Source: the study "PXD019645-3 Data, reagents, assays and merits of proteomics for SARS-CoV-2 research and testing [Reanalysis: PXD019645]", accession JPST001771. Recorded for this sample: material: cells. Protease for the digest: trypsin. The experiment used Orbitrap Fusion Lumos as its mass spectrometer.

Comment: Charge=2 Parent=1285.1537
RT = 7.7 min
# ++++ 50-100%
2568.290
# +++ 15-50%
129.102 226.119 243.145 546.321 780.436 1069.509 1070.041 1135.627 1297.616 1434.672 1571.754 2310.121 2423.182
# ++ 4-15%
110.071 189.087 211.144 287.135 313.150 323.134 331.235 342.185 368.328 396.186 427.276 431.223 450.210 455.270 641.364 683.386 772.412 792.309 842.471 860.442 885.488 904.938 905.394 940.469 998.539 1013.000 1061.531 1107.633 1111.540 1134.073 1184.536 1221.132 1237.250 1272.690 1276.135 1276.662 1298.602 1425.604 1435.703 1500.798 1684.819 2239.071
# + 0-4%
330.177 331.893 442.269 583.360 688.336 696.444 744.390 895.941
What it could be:
* TSNKPLMIIHHLDEC[Carbamidomethyl]PHSQALK: 0.99
Modifications: carbamidomethylation on C15; Elemental formula: C111H181N33O33S2; Monoisotopic mass: 2568.2941 Da; Error: -0.5 ppm; Matched intensity: 65%; Bond coverage: 18 of 21; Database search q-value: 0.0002
Peaks accounted for: 331.235 is y3 +ALK; 546.321 is y5 +SQ; 683.386 is y6 +H; 780.436 is y7 +P; 940.469 is y8 +C[Carbamidomethyl]; 1069.509 is y9 +E; 1184.536 is y10 +D; 1297.616 is y11 +L; 1434.672 is y12 +H; 1571.754 is y13 +H; 1684.819 is y14 +I; 1070.041 is y18²⁺; 1134.073 is y19²⁺ +K; 189.087 is b2 +TS; 431.223 is b4 +NK; 641.364 is b6 +PL; 772.412 is b7 +M; 885.488 is b8 +I; 1135.627 is b10 +IH; 1272.690 is b11 +H; 1500.798 is b13 +LD; 2239.071 is b19; 2310.121 is b20 +A; 2423.182 is b21 +L; 129.102 is y1-H2O; 442.269 is y4-NH3; 1013.000 is y17-NH3²⁺; 1061.531 is y18-NH3²⁺; 1111.540 is b19-NH3²⁺; 1107.633 is a10; 1276.135 is p-H2O²⁺; 1276.662 is p-NH3²⁺; 211.144 is internal PL; 243.145 is internal NK; 287.135 is internal SQA; 330.177 is internal SNK; 342.185 is internal PLM; 450.210 is internal PHSQ; 455.270 is internal PLMI; 110.071 is imm(H)